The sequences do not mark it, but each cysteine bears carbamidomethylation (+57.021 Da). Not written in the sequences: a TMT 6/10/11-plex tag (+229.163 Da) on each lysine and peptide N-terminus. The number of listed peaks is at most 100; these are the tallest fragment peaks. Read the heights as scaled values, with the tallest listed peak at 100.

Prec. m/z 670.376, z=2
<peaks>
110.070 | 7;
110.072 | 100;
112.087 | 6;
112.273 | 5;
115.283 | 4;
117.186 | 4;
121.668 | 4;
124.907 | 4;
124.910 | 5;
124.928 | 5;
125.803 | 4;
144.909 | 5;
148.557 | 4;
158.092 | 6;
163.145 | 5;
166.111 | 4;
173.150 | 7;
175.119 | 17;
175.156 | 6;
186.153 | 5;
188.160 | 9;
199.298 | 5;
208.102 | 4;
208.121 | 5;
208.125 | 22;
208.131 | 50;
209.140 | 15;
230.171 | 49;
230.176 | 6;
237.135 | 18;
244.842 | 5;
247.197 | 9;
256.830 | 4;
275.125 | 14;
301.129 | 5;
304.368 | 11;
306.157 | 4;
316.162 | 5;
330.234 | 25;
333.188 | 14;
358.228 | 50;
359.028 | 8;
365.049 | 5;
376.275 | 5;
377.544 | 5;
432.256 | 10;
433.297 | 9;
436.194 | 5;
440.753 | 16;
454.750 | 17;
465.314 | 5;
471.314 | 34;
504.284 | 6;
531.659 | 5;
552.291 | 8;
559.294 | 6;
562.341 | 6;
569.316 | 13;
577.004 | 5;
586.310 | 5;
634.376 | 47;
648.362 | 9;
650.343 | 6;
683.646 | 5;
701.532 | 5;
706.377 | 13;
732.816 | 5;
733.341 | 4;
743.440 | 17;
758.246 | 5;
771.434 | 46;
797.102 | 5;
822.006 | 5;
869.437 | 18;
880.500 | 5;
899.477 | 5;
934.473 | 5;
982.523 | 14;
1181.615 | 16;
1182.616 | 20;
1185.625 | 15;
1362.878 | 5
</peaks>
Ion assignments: 110.072 [immonium H], 112.087 [immonium R-NH3], 158.092 [y1-NH3], 175.119 [y1], 208.121 [y4-NH3++], 209.140 [int. HV-CO], 230.171 [cleaved tag], 237.135 [int. HV], 275.125 [int. HH], 301.129 [int. YH], 316.162 [y3-NH3], 330.234 [a1], 333.188 [y3], 358.228 [b1], 432.256 [y4], 454.750 [b5++], 471.314 [b2], 504.284 [b6++], 552.291 [y5-NH3], 569.316 [y5], 634.376 [b3], 706.377 [y6], 743.440 [a4], 771.434 [b4], 869.437 [y7], 982.523 [y8]
Proposed peptide: QIYHHVTGR [0.99]
Mods: only the fixed ones | Monoisotopic mass: 1338.7360 Da | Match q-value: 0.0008 | Protein's organism: Homo sapiens | Precursor neutral mass: 1338.737 Da | Order not shown by the fragments: T7-G8

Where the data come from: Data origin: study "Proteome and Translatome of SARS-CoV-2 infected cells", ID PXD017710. Material from Homo sapiens was analysed. The sample: run type: fraction series; material: cells; fraction: 7. The protease used was trypsin. Spectra from Q Exactive HF, fragmentation method HCD.